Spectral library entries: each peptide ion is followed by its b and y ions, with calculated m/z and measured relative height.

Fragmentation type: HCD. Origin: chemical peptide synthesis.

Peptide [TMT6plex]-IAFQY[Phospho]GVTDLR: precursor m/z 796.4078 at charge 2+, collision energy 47
175.1190 48 y1
288.2030 100 y2
343.2543 31 b1
403.2299 3 y3
414.2914 29 b2
504.2776 2 y4
561.3598 14 b3
660.3675 2 y6
689.4184 12 b4
932.4481 2 b5
989.4695 3 b6

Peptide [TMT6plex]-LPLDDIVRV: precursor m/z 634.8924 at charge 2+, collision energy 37
118.0863 1 y1
274.1874 6 y2
343.2543 100 b1
373.2558 4 y3
440.3070 2 b2
463.7689 3 y8++
486.3398 45 y4
553.3911 6 b3
576.3529 9 b8++
601.3668 36 y5
668.4180 23 b4
716.3937 5 y6
783.4450 55 b5
829.4778 5 y7
896.5291 16 b6
926.5306 70 y8
995.5975 5 b7

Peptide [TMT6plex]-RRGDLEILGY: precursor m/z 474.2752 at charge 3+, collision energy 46
182.0812 76 y1
239.1026 20 y2
271.6898 43 b2++
300.2006 8 b3++
357.7141 100 b4++
386.2713 4 b1
414.2561 19 b5++
478.7774 87 b6++
535.3194 4 b7++
542.3724 2 b2
599.3939 1 b3
714.4208 3 b4
827.5049 3 b5
956.5475 4 b6

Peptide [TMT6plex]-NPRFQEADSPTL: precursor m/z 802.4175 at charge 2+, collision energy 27
233.1496 2 y2
330.2024 18 y3
344.2131 9 b1
417.2344 7 y4
501.2719 6 b6++
536.7905 3 b7++
594.3040 100 b8++
597.3670 1 b3
603.2985 1 y6
637.8200 17 b9++
686.3464 6 b10++
736.8702 26 b11++
1001.5366 1 b6
1072.5737 1 b7
1187.6007 5 b8
1260.6219 4 y11
1274.6327 6 b9

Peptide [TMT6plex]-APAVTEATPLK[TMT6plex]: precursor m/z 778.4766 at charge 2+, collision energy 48
301.2073 100 b1
376.2757 70 y1
398.2601 19 b2
469.2972 46 b3
489.3598 12 y2
568.3656 23 b4
586.4125 54 y3
669.4133 11 b5
687.4603 8 y4
758.4974 3 y5
798.4559 18 b6
869.4930 7 b7
887.5400 2 y6
988.5876 3 y7

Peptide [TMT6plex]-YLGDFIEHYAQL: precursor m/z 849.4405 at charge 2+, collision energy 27
260.1605 5 y2
331.1976 2 y3
393.2336 5 b1
494.2609 7 y4
506.3176 2 b2
602.8137 73 b8++
631.3198 15 y5
678.3660 11 b4
684.3453 83 b9++
719.8638 99 b10++
760.3624 4 y6
783.8931 100 b11++
825.4344 7 b5
938.5185 10 b6
1020.5149 4 y8
1067.5610 26 b7
1192.5634 2 y10
1204.6200 10 b8
1367.6833 2 b9
1438.7205 2 b10

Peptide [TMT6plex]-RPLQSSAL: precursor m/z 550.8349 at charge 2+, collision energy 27
132.1019 9 y1
203.1390 18 y2
290.1711 2 y3
362.7370 9 b4++
377.2031 3 y4
386.2713 19 b1
406.2530 12 b5++
449.7690 43 b6++
485.2876 100 b7++
596.4081 5 b3
715.3985 9 y7
724.4667 7 b4
898.5308 7 b6
969.5679 5 b7

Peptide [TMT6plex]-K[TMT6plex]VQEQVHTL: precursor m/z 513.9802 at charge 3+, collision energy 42
132.1019 3 y1
233.1496 7 y2
294.2177 3 b1++
343.7519 8 b2++
370.2085 2 y3
407.7812 15 b3++
472.3025 45 b4++
536.3318 100 b5++
585.8660 19 b6++
587.4281 3 b1
814.5551 1 b3
943.5977 3 b4
1071.6562 3 b5

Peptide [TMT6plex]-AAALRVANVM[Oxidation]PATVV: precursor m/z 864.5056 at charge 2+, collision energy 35
118.0863 3 y1
217.1547 19 y2
301.2073 34 b1
318.2024 6 y3
372.2444 22 b2
389.2395 1 y4
441.7898 6 b7++
443.2816 16 b3
486.2922 39 y5
498.8112 34 b8++
548.3455 55 b9++
556.3656 12 b4
621.8632 100 b10++
633.3276 3 y6
670.3895 15 b11++
705.9081 69 b12++
712.4667 9 b5
756.4319 61 b13++
805.9661 13 b14++
882.5723 6 b7
996.6152 15 b8
1095.6836 22 b9
1242.7190 21 b10
1410.8088 1 b12
1427.8040 1 y14

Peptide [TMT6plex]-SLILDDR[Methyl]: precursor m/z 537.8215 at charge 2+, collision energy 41
189.1346 69 y1
304.1616 100 y2
317.2022 23 b1
419.1885 4 y3
430.2863 35 b2
532.2725 3 y4
543.3704 27 b3
645.3566 4 y5
656.4544 7 b4
758.4407 3 y6
771.4814 18 b5
886.5083 5 b6

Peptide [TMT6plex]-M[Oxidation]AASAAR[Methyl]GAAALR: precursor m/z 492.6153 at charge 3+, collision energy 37
175.1190 99 y1
288.2030 3 y2
359.2401 7 y3
377.2056 3 b1
400.2485 3 y8++
430.2773 13 y4
435.7670 12 y9++
448.2427 5 b2
479.2831 9 y10++
488.2658 12 b8++
501.3144 12 y5
514.8016 27 y11++
550.3202 100 y12++
558.3358 79 y6
594.8215 32 b11++
651.3635 9 b12++
677.3490 7 b5
748.3861 8 b6